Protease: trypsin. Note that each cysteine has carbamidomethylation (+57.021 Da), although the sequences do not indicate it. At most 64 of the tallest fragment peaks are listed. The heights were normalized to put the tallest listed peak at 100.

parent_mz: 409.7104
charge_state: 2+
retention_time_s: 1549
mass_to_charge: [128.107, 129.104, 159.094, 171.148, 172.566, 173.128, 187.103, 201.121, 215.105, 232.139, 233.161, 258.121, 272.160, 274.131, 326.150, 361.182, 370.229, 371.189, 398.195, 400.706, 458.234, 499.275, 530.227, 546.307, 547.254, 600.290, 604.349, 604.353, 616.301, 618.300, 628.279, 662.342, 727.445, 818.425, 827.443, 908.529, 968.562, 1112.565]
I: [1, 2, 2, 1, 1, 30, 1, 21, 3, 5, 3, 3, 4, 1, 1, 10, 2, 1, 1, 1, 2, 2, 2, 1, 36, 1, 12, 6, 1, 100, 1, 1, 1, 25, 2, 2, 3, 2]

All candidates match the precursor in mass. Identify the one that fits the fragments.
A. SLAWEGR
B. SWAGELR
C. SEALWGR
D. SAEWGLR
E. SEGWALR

A, i.e. SLAWEGR. Tally of matched b and y ions: 8 for A, 0 for B, 1 for C, 0 for D and 0 for E.

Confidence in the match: firm, 98%
Ion assignments: 159.094 (immonium W), 173.128 (a2), 201.121 (b2), 215.105 (y2-NH3), 232.139 (y2), 258.121 (AW internal), 272.160 (b3), 274.131 (y4^2+), 361.182 (y3), 400.706 (parent-H2O^2+), 458.234 (b4), 530.227 (y4-NH3), 547.254 (y4), 600.290 (y5-H2O), 618.300 (y5)